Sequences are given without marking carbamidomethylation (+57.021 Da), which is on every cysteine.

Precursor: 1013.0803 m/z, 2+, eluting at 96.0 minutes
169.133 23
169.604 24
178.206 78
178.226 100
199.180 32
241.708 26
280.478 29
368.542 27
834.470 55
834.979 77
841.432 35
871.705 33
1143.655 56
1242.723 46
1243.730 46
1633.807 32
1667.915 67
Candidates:
1) LLMPSQLVSQVGK[GG]ELLR (60%)
2) another sequence or form (40%)
Annotated peaks: 834.979 is y14^2+ isotope | 1667.915 is y14 | 1143.655 is y9 | 834.470 is y14^2+ | 1243.730 is y10 isotope | 1242.723 is y10 | 199.180 is a2

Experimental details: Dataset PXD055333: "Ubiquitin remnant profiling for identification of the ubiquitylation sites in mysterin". Source species: Homo sapiens. Recorded for this sample: strain: HEK293T; material: cells; genotype: mysterin wild type overexpression; extract: K-ε-GG ubiquitin remnant peptide enrichment. Protease used: trypsin. Spectra from Orbitrap Fusion Lumos, fragmentation method HCD.